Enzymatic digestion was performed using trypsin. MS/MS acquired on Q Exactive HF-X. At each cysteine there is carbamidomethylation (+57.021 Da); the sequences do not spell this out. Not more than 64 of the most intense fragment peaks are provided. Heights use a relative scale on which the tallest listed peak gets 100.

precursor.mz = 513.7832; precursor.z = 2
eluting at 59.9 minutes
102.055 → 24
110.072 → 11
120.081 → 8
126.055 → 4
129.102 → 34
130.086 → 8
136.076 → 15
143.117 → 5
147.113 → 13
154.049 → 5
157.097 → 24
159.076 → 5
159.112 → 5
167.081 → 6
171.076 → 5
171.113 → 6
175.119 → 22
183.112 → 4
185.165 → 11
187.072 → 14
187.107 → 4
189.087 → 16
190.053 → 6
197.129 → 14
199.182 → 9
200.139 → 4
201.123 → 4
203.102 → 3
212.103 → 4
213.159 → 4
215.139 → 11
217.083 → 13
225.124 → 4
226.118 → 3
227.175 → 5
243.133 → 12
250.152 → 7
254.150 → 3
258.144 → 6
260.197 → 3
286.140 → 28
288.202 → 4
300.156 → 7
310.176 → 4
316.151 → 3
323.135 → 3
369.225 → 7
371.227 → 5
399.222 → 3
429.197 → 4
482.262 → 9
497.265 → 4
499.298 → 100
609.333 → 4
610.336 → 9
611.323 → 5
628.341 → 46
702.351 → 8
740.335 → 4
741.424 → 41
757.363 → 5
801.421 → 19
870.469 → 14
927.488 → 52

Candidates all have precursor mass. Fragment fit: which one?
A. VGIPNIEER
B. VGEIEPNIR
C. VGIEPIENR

Answer: B
Matches (b and y ions) = 4 for A, 11 for B and 6 for C.

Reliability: firm
Peak labels:
102.06: immonium E
129.10: a2
157.10: b2
159.08: int GE-28
175.12: y1
187.07: int GE
212.10: int PN
215.14: int EI-28
225.12: int EI-18
243.13: int EI
250.15: y4^2+
258.14: a3
286.14: b3
288.20: y2
300.16: int GEI
371.23: a4
399.22: b4
429.20: int GEIE
499.30: y4
610.34: y5-18
628.34: y5
741.42: y6
870.47: y7
927.49: y8